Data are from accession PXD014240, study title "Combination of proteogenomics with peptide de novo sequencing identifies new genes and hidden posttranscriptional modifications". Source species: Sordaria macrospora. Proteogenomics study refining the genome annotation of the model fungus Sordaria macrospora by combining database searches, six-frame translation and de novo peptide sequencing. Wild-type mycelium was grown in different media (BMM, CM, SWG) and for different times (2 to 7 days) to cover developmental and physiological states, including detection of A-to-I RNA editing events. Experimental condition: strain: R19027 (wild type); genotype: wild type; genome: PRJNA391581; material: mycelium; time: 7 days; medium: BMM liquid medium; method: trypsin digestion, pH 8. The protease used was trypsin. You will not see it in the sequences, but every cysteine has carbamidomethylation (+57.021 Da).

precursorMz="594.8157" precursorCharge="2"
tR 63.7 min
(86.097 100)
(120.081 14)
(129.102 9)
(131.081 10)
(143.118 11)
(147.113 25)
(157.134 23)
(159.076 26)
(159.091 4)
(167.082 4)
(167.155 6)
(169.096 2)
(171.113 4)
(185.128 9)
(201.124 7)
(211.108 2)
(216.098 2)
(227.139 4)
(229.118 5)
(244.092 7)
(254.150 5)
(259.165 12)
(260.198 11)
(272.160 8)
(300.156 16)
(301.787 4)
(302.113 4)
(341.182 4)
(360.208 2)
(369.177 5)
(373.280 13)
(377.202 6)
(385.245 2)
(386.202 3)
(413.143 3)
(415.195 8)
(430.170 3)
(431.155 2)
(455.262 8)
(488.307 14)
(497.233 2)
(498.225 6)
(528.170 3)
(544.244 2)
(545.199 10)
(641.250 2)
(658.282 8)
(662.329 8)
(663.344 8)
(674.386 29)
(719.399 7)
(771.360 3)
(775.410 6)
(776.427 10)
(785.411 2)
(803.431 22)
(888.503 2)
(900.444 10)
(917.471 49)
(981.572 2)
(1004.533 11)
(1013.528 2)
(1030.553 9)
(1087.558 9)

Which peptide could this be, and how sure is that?
* TGLNEWDLLK, 0.99

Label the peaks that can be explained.
86.097: imm(L/I); 129.102: y1-H2O; 131.081: a2; 143.118: internal-GL-CO; 147.113: y1; 159.076: b2; 159.091: imm(W); 171.113: internal-GL; 201.124: internal-DL-CO; 216.098: internal-NE-CO; 229.118: internal-DL; 244.092: internal-NE; 254.150: b3-H2O; 260.198: y2; 272.160: b3; 302.113: internal-WD; 369.177: b4-NH3; 373.280: y3; 386.202: b4; 413.143: internal-EWD-H2O; 415.195: internal-WDL; 430.170: internal-NEW; 431.155: internal-EWD; 488.307: y4; 497.233: b5-H2O; 544.244: internal-EWDL; 545.199: internal-NEWD; 674.386: y5; 785.411: y6-H2O; 803.431: y6; 900.444: y7-NH3; 917.471: y7; 1013.528: y8-NH3; 1030.553: y8